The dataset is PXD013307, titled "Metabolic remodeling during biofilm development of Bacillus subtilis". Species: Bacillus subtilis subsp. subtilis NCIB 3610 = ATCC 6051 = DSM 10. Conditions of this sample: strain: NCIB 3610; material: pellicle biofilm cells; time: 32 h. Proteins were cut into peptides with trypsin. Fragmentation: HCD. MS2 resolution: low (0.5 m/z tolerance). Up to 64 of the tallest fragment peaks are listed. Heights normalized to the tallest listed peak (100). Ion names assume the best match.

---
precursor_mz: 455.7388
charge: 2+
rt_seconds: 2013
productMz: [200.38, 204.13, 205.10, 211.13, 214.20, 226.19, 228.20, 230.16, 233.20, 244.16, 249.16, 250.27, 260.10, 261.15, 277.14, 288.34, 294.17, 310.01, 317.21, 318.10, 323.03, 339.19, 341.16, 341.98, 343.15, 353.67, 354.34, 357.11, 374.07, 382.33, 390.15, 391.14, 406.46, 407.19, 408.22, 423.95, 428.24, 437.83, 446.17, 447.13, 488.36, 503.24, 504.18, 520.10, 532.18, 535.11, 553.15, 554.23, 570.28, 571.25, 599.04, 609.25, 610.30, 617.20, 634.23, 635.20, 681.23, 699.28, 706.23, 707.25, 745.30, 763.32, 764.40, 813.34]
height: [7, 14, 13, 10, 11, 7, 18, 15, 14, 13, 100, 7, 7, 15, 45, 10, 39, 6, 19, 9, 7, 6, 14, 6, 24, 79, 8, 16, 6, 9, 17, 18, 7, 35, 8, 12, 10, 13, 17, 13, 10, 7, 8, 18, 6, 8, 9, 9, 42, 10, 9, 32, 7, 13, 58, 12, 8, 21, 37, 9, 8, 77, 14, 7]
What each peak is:
y2 +M[+15.9949]K: 294.17
y3 +L: 407.19
y4 +L: 520.10
y5 +N: 634.23
y6 +E: 763.32
y6^2: 382.33
b2 +FE: 277.14
b3 +N: 391.14
b4 +L: 504.18
b5 +L: 617.20
y3-17: 390.15
y4-17: 503.24
b3-17: 374.07
a2: 249.16
y3 iso1: 408.22
y5 iso1: 635.20
Sequence: FENLLM[+15.9949]K - secure, 99%
PTMs: oxidation on M6; Calculated monoisotopic mass: 909.4630 Da; Error: +0.1 ppm; Bonds covered: 5 of 6; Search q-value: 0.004; Protein's organism: Bacillus subtilis; Order not fixed by the main ion series: M6-K7